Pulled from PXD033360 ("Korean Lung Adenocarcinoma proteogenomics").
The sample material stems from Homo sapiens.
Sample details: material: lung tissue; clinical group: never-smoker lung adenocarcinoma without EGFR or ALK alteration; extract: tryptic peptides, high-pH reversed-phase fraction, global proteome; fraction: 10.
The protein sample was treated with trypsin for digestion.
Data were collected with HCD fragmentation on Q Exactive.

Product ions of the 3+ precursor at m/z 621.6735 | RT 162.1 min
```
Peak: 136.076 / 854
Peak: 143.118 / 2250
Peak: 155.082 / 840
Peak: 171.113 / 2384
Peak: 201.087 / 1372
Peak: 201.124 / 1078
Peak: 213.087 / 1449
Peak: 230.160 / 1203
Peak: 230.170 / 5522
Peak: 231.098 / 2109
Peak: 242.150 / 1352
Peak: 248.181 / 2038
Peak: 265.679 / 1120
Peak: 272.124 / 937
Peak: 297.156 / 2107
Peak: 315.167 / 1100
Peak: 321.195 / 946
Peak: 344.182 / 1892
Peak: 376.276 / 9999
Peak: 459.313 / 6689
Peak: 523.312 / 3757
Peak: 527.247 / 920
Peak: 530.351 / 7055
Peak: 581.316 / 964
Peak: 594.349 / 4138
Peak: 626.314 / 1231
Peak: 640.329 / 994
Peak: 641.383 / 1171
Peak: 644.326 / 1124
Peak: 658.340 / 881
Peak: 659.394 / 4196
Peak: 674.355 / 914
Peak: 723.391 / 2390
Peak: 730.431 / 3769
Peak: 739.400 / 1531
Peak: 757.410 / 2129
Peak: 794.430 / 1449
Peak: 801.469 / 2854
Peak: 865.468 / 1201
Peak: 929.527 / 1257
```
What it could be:
#1 VAGSVTELIQAAEAM[Oxidation]K[TMT6plex] (prob. 99%)
Mods: oxidation on M15 and a TMT 6/10/11-plex tag on K16
Calculated mass: 1862.0022 Da
Mass error: -1.9 ppm
Intensity explained: 86%
Backbone bonds with an ion: 10 of 15
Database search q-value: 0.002
Protein: Talin-1 (TLN1, Q9Y490)
Position in protein: 2276-2291
Species: Homo sapiens
Measured neutral mass: 1861.999 Da
Order not shown by the fragments: V1-A2, G3-S4, V5-E7, I9-Q10
Labelled peaks:
ion	m/z
a2	143.118
b2	171.113
internal-AE	201.087
internal-VT	201.124
internal-TE-H2O	213.087
whole tag	230.170
internal-TE	231.098
internal-IQ	242.150
internal-AAE	272.124
b4-H2O	297.156
b4	315.167
internal-TEL	344.182
y1	376.276
y2-CH4SO	459.313
y2	523.312
y3-CH4SO	530.351
y3	594.349
b7-H2O	626.314
b7	644.326
y4-CH4SO	659.394
y4	723.391
y5-CH4SO	730.431
b8-H2O	739.400
b8	757.410
y5	794.430
y6-CH4SO	801.469
y6	865.468
y7-CH4SO	929.527